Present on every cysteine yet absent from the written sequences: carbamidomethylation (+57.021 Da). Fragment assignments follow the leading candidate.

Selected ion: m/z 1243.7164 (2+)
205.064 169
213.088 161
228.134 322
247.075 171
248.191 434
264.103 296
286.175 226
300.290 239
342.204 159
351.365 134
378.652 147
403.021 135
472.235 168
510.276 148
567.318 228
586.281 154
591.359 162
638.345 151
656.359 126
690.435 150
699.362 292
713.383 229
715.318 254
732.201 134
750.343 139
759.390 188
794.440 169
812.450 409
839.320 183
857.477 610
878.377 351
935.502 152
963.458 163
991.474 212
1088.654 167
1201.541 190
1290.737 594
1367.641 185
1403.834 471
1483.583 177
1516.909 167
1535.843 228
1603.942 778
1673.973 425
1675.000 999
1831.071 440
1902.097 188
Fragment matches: 248.191 is y2+, 591.359 is y5+, 690.435 is y6+, 1088.654 is y10+, 1290.737 is y12+, 1403.834 is y13+, 1516.909 is y14+, 1603.942 is y15+, 1675.000 is y16+, 1831.071 is y18+, 1902.097 is y19+, 286.175 is b3+, 656.359 is b7+, 713.383 is b8+, 812.450 is b9+, 567.318 is b6-H2O+, 638.345 is b7-H2O+, 794.440 is b9-H2O+, 228.134 is int AGV, 342.204 is int LLD
Peptide: TALLDAAGVASLLTTAEVVVTEIPK[Label:2H(4)]
Estimated confidence: 0.99
PTMs: a SILAC label on K25; Calculated mass: 2485.4193 Da; Precursor error: -0.4 ppm; Bond coverage: 13 of 24; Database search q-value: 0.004; Species: Homo sapiens; Neutral mass: 2485.418 Da

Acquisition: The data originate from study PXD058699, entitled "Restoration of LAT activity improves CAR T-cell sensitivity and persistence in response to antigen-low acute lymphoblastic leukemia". This one is from Homo sapiens. Digestion enzyme: trypsin. Which instrument? Q Exactive HF-X. Peaks come from MaxQuant's processed lists, in which most multiply charged fragments are given as 1+.